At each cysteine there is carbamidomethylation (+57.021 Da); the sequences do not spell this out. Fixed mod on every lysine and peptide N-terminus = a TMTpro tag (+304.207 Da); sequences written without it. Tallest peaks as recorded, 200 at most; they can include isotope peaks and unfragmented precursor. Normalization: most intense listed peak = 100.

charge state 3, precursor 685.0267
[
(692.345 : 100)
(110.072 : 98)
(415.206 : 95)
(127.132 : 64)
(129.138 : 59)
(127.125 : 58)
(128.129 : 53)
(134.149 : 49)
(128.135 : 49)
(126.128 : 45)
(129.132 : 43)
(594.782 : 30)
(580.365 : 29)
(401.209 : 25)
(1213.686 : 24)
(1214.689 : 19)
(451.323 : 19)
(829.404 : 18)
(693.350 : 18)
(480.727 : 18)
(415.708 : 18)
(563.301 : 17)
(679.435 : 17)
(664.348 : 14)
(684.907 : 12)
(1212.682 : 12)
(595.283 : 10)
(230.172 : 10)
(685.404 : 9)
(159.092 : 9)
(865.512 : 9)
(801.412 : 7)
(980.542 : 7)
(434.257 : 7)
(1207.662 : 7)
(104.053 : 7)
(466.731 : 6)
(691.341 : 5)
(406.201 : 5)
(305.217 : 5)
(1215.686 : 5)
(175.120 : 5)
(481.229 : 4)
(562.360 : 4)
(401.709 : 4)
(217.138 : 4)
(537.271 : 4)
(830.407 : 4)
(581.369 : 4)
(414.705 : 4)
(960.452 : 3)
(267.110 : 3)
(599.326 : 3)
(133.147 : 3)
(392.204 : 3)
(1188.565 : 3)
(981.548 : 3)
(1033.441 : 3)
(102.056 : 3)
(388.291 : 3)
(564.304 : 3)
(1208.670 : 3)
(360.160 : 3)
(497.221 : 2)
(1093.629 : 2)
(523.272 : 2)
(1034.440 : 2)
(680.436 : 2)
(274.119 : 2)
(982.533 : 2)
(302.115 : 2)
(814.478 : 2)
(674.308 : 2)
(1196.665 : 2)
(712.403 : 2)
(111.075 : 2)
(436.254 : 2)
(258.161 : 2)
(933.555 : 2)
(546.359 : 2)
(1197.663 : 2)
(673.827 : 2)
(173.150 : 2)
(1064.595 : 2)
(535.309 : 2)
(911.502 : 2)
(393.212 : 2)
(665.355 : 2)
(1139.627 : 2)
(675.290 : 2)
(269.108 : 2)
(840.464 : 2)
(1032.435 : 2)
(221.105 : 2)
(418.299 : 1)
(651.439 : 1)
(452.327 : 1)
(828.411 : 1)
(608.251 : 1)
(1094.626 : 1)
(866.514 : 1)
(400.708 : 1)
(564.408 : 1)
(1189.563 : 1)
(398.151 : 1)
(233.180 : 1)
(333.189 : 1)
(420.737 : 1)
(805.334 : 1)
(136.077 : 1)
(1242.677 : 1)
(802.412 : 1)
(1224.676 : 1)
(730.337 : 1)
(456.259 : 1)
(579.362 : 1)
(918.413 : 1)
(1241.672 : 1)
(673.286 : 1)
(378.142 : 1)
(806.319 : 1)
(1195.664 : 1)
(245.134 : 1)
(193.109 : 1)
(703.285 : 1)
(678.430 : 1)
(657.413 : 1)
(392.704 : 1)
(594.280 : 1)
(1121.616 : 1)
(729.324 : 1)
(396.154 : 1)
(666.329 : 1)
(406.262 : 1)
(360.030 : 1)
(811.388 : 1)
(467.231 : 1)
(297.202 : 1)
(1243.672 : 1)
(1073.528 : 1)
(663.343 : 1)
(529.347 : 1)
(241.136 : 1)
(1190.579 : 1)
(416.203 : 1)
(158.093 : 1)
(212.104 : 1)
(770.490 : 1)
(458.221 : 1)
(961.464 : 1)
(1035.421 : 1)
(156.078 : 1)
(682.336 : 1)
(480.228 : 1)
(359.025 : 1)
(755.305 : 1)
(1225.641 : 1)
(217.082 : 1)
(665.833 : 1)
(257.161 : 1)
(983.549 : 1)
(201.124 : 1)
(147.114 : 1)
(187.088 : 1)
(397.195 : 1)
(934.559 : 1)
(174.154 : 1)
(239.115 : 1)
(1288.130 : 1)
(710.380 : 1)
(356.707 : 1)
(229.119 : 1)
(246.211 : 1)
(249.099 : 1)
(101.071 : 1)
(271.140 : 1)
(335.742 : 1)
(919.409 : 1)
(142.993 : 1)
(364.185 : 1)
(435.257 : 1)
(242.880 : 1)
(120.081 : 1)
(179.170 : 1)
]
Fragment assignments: 102.056 is imm. E, 104.053 is imm. M, 110.072 is imm. H, 111.075 is imm. H M+1, 126.128 is tag reporter, 127.125 is tag reporter, 127.132 is tag reporter, 128.129 is tag reporter, 128.135 is tag reporter, 129.132 is tag reporter, 129.138 is tag reporter, 133.147 is tag reporter, 134.149 is tag reporter, 159.092 is imm. W, 201.124 is ID-CO internal, 217.138 is MI-CO internal, 229.119 is ID internal, 239.115 is EH-CO internal, 245.134 is MI internal, 249.099 is EH-H2O internal, 267.110 is EH internal, 269.108 is HM internal, 274.119 is DW-CO internal, 302.115 is DW internal, 305.217 is cleaved tag, 360.160 is MID internal, 378.142 is EEH-H2O internal, 396.154 is EEH internal, 398.151 is EHM internal, 406.201 is b4-H2O++, 406.262 is a1, 415.206 is b4++, 415.708 is b4++ M+1, 434.257 is b1, 435.257 is b1 M+1, 451.323 is y1, 452.327 is y1 M+1, 480.727 is b5++, 481.229 is b5++ M+1, 497.221 is HMID internal, 535.309 is a2, 537.271 is b6++, 562.360 is y2-H2O, 563.301 is b2, 564.304 is b2 M+1, 580.365 is y2, 581.369 is y2 M+1, 594.782 is b7++, 595.283 is b7++ M+1, 664.348 is a3, 665.355 is a3 M+1, 679.435 is y3, 680.436 is y3 M+1, 692.345 is b3, 693.350 is b3 M+1, 801.412 is y10-H2O++, 811.388 is b4-H2O, 829.404 is b4, 830.407 is b4 M+1, 865.512 is y4, 866.514 is y4 M+1, 960.452 is b5, 980.542 is y5, 981.548 is y5 M+1, 1073.528 is b6, 1093.629 is y6, 1094.626 is y6 M+1, 1188.565 is b7, 1189.563 is b7 M+1, 1224.676 is y7
Possible peptides:
* EEEHMIDWVEK [firm]
Elemental formula: C79[13C]14H143N17[15N]4O28S; Theoretical neutral mass: 2052.0483 Da; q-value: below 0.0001; Residues the ladder does not order: none

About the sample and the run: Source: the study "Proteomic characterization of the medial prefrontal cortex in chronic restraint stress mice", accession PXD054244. The sample comes from Mus musculus. Proteolysis was carried out with trypsin. Instrument | Orbitrap Fusion Lumos.